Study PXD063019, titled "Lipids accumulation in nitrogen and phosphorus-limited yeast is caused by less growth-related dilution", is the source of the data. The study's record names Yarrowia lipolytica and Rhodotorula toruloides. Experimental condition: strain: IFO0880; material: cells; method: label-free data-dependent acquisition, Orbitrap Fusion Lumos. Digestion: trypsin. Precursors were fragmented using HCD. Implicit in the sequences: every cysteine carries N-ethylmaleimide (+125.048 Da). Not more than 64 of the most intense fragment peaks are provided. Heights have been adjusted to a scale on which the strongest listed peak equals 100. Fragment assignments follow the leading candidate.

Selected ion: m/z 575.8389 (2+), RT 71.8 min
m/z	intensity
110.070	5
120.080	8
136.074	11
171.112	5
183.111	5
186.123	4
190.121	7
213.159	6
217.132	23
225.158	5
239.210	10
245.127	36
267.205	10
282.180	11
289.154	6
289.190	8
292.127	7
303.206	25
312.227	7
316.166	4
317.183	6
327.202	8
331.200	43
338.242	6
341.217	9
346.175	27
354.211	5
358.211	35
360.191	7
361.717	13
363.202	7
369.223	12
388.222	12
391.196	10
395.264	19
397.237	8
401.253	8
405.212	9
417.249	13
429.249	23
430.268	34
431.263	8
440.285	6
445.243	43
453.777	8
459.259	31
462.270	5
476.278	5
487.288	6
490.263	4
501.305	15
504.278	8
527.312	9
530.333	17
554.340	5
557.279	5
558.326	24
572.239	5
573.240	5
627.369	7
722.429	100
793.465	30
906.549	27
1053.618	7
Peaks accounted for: y3 +PPR at 369.223, y5 +GK at 554.340, y7 +PA at 722.429, y7^2 at 361.717, y8 +A at 793.465, y8^2 at 397.237, y9 +L at 906.549, y9^2 at 453.777, y10 +F at 1053.618, y10^2 at 527.312, b2 +PF at 245.127, b3 +L at 358.211, b4 +A at 429.249, a2 at 217.132, a4 at 401.253, int. LAP at 282.180, int. PAGK at 354.211, immonium F at 120.080
Matches:
#1 PFLAPAGKPPR [firm]
Chemical formula: C55H87N15O12
Share of listed intensity explained: 41%
Bond coverage: 6 of 10
Observed mass: 1149.663 Da
Peptide ends: one end was not made by the enzyme
Stretches of unproven order: P5-A6, G7-K8, P9-R11